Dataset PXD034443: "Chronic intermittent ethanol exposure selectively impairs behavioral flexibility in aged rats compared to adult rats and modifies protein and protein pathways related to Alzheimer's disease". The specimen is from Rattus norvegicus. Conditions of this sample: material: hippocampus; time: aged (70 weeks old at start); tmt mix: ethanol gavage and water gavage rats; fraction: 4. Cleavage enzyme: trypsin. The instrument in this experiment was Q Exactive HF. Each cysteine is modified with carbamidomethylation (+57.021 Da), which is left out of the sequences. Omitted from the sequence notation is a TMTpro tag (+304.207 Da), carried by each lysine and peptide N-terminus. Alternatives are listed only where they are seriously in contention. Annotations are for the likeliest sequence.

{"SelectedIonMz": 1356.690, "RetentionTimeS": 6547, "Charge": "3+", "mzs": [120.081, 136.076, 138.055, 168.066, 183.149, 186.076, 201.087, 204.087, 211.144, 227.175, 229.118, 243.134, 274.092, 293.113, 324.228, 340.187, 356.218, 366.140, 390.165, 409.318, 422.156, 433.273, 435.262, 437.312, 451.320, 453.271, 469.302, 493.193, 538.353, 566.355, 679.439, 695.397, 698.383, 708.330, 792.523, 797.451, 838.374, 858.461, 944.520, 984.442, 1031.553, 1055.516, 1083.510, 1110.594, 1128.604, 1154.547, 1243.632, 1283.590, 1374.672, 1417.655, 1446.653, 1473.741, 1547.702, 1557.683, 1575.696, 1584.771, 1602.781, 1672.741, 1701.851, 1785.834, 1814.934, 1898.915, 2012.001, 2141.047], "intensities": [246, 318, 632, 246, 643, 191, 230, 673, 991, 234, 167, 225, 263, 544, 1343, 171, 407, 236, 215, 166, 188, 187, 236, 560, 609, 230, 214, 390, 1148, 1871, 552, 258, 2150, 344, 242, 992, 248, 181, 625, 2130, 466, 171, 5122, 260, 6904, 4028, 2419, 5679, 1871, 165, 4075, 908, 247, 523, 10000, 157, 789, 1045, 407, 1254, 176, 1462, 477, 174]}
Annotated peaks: imm. F = 120.081 | imm. Y = 136.076 | int(PL-CO) = 183.149 | int(AE) = 201.087 | int(PL) = 211.144 | int(LL) = 227.175 | int(VE) = 229.118 | int(LE) = 243.134 | int(EY) = 293.113 | int(PLL) = 324.228 | int(EPL) = 340.187 | int(LLE) = 356.218 | int(YEP) = 390.165 | int(EYE) = 422.156 | b1 = 433.273 | int(PLLL) = 437.312 | y1 = 451.320 | int(EPLL) = 453.271 | int(LLLE) = 469.302 | int(AEYE) = 493.193 | y2 = 538.353 | int(PLLLE) = 566.355 | int(PLLLEI) = 679.439 | y3 = 698.383 | b3 = 708.330 | y4 = 797.451 | y5 = 944.520 | b5 = 984.442 | y6 = 1031.553 | a6 = 1055.516 | b6 = 1083.510 | y7-H2O = 1110.594 | y7 = 1128.604 | b7 = 1154.547 | y8 = 1243.632 | b8 = 1283.590 | y9 = 1374.672 | b9 = 1446.653 | y10 = 1473.741 | a10 = 1547.702 | b10-H2O = 1557.683 | b10 = 1575.696 | y11-H2O = 1584.771 | y11 = 1602.781 | b11 = 1672.741 | y12 = 1701.851 | b12 = 1785.834 | y13 = 1814.934 | b13 = 1898.915 | b14 = 2012.001 | b15 = 2141.047
Candidates:
- QCDEFVAEYEPLLLEILVEVMDPSFVCSK, probability 0.99
Bond coverage: 26 of 28 | Protein's organism: Rattus norvegicus | Residues whose order the peaks leave open: C2-D3, E4-F5